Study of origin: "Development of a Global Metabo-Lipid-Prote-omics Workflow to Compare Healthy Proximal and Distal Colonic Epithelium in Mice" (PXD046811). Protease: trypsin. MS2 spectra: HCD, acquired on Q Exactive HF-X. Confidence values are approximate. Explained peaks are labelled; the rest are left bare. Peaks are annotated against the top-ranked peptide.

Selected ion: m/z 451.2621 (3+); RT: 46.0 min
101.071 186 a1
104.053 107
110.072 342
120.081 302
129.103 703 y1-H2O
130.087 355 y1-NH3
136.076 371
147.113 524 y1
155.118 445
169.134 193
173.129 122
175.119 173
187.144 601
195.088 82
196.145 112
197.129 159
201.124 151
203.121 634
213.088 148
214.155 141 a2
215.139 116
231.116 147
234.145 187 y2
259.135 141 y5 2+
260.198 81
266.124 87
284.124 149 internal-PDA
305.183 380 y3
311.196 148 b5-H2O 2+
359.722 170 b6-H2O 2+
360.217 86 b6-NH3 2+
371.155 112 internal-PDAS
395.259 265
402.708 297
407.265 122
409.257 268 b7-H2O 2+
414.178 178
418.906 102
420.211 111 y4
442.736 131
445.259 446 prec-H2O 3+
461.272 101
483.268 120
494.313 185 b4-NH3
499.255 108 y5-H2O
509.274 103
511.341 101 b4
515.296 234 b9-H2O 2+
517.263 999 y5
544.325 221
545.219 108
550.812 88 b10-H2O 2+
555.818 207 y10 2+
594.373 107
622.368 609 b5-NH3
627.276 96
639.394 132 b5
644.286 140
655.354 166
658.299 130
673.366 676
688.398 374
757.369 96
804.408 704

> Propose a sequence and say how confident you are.
QLLRQPVPDASK 99%
Apparently also in the isolation window: VMEHFIK (2+), giving 231.116 is b2 | 260.198 is y2 | 407.265 is y3 | 544.325 is y4 | 644.286 is b5 | 673.366 is y5 | 757.369 is b6 | 804.408 is y6